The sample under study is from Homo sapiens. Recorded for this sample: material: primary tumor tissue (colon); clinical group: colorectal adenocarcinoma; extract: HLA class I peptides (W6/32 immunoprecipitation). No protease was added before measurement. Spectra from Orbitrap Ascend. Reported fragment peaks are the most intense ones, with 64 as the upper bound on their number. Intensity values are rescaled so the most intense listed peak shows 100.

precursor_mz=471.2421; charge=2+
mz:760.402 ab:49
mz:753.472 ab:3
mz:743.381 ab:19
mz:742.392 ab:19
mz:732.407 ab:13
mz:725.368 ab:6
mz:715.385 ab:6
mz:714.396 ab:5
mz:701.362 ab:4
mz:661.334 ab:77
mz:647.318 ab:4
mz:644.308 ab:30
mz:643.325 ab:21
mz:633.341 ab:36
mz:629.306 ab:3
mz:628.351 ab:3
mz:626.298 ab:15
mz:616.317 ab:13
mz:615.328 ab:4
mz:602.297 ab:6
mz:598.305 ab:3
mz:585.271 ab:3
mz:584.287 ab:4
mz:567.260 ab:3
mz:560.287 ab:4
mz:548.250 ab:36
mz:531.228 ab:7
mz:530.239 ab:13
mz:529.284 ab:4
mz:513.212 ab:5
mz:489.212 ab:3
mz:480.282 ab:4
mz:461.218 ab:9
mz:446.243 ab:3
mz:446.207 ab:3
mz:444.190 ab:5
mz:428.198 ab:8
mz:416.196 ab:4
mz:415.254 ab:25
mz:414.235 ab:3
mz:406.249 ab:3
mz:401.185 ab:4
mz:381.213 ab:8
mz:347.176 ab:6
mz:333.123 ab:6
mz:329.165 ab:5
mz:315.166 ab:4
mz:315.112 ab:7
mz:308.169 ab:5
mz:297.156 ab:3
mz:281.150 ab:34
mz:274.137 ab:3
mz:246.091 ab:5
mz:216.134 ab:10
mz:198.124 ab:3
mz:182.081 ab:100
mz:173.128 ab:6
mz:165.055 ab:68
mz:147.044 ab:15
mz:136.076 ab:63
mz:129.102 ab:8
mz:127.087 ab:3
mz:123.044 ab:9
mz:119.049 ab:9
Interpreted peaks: Y immonium at 136.076, y1 at 182.081, b2-H2O at 198.124, b2 at 216.134, int(MN) at 246.091, y2 at 281.150, int(NSI-H2O) at 297.156, int(MNS-H2O) at 315.112, int(NSI) at 315.166, b3-H2O at 329.165, int(MNS) at 333.123, b3 at 347.176, int(NSIV) at 414.235, b4-NH3 at 444.190, int(MNSI) at 446.207, b4 at 461.218, b5-H2O at 530.239, b5-NH3 at 531.228, b5 at 548.250, a6 at 633.341, b6-H2O at 643.325, b6-NH3 at 644.308, b6 at 661.334, a7 at 732.407, b7-H2O at 742.392, b7-NH3 at 743.381, b7 at 760.402
Proposed peptide: SKMNSIVY
Assignment confidence: secure
Chemical formula: C41H68N10O13S
Monoisotopic mass: 940.4688 Da
Matched intensity: 67%
Bonds covered: 6 of 7
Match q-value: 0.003
Protein match: Protein PRRC2C (PRRC2C, Q9Y520)
Organism: Homo sapiens
Measured neutral mass: 940.470 Da
Order taken from the database: S1-K2